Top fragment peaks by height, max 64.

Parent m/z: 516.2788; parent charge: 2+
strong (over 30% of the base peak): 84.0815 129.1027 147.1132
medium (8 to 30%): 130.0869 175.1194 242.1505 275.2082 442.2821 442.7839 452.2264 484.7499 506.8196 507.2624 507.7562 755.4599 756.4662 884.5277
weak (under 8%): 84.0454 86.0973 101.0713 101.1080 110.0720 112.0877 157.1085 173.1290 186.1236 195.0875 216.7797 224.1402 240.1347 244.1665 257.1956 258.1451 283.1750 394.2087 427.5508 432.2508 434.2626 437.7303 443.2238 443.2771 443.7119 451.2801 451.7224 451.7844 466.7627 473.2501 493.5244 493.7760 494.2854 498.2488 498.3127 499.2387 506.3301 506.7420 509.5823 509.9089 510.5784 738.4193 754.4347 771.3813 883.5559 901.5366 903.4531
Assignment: KGADLDREK (prob. 90%)
Modifications: none | Formula: C42H74N14O16 | Calculated mass: 1030.5407 Da | Mass error: +2.3 ppm | Explained intensity: 53% | Bond coverage: 4 of 8 | Taxon: Mus musculus | Observed mass: 1030.543 Da
Peak annotations:
147.1132	y1
432.2508	y3
903.4531	y8
452.2264	y8^2
186.1236	b2
443.2238	b8^2
129.1027	y1-H2O
130.0869	y1-NH3
258.1451	y2-H2O
443.7119	y8-NH3^2
240.1347	b3-NH3
101.1080	a1
507.2624	precursor-H2O^2
507.7562	precursor-NH3^2
84.0454	E-H2O immonium
84.0815	K-NH3 immonium
86.0973	L/I immonium
112.0877	R-NH3 immonium

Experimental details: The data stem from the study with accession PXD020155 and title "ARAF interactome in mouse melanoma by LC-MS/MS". This one is from Mus musculus. NP40 lysis; anti-ARAF immunoprecipitation with protein-A magnetic beads; on-bead trypsin/LysC digestion; C18 StageTip desalting; nanoLC on a 50 cm C18 column; Q Exactive HF-X, data-dependent top-20 HCD, label-free. Sample details: strain: NRAS-mutated mouse melanoma cells; material: cultured melanoma cells; medium: HAM F-12 with 10% fetal bovine serum; extract: anti-ARAF immunoprecipitation, on-bead tryptic digest. The digestion used trypsin. The mass spectrometer used was Q Exactive HF-X, with HCD as the fragmentation method.